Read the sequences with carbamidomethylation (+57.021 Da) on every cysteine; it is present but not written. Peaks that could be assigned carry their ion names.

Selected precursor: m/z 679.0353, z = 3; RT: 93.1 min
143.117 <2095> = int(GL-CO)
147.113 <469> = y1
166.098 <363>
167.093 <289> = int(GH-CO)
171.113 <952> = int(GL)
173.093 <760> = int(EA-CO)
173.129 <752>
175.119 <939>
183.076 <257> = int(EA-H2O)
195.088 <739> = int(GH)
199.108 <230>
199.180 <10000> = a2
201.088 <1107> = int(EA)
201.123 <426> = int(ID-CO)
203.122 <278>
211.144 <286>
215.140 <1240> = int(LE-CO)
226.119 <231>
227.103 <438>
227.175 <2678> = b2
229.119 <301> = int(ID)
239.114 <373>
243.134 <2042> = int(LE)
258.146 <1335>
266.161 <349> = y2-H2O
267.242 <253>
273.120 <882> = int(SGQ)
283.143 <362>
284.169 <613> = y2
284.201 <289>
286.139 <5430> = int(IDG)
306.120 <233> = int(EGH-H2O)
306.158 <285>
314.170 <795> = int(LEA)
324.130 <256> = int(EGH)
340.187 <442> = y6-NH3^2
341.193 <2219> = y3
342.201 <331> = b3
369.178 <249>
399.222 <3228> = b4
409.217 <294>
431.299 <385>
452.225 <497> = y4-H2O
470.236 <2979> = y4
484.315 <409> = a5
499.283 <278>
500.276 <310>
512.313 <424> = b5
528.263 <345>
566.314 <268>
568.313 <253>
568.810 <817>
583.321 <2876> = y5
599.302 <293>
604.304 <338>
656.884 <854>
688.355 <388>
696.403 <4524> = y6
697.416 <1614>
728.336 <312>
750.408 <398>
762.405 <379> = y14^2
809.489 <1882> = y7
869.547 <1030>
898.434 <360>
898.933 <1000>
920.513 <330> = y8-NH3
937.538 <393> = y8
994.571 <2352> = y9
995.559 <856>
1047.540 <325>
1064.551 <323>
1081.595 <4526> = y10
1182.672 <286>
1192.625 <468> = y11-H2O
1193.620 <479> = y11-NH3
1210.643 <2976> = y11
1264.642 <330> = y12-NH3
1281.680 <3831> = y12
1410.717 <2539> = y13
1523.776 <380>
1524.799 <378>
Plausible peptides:
* LIDGLLEAESGQILIEGHK [0.90]
PTMs: none
Molecular formula: C90H151N23O30
Calculated monoisotopic mass: 2034.0997 Da
Precursor error: -7.7 ppm
Share of listed intensity explained: 79%
Cleavages seen: 17 of 18
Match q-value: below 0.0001
Taxon: Streptococcus mutans
Precursor neutral mass: 2034.084 Da

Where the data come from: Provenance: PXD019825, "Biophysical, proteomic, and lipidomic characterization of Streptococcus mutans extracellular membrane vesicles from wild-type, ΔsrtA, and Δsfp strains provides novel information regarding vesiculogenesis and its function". Sampled organism(s): Streptococcus mutans serotype C. Conditions of this sample: material: cytoplasmic membrane; medium: Terleckyj defined medium; genotype: sfp deletion. Digestion was done with trypsin. What were the spectra measured on? Q Exactive HF.